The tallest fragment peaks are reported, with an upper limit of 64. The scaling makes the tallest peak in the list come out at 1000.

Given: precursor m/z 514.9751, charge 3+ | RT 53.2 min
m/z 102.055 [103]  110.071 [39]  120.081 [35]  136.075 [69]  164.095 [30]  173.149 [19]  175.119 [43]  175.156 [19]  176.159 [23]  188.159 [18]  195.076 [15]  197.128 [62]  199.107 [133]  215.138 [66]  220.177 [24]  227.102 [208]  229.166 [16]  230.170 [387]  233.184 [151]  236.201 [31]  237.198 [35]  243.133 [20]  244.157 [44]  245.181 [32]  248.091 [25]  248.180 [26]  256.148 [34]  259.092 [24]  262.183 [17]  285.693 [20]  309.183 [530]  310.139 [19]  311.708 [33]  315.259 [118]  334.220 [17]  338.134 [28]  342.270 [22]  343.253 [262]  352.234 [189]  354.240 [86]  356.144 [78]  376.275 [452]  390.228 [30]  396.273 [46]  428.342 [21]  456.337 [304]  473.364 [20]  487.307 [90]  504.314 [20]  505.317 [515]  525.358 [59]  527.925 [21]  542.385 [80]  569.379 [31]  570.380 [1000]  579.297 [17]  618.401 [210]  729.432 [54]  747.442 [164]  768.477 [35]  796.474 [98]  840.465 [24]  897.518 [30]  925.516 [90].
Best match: (tmt)-ILNPEEIEK(tmt) (confidence 0.99)
Chemical formula: C64[13C]8H121N13[15N]2O21
Bonds covered: 7 of 8
Stretches of unproven order: P4-E5
Fragment assignments: {"Imm-E": 102.055, "internal-PE-CO": 199.107, "internal-EI-CO": 215.138, "internal-PE": 227.102, "intact tag": 230.170, "internal-EI": 243.133, "y2-H2O++": 244.157, "internal-EE": 259.092, "a1": 315.259, "internal-PEE-H2O": 338.134, "b1": 343.253, "internal-PEE": 356.144, "y1": 376.275, "a2": 428.342, "b2": 456.337, "y2-H2O": 487.307, "y2": 505.317, "a3": 542.385, "b3": 570.380, "y3": 618.401, "y4-H2O": 729.432, "y4": 747.442, "a5": 768.477, "b5": 796.474, "a6": 897.518, "b6": 925.516}

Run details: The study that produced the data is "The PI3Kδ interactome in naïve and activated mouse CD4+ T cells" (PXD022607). The analysed material came from Mus musculus. The sample: material: CD4+ T cell blasts; extract: streptavidin affinity purification; mixed: p110δ-AviTag vs control pull-down, unstimulated vs TCR-stimulated. The peptides come from proteins digested with trypsin. The instrument in this experiment was Q Exactive Plus; ions were fragmented by HCD.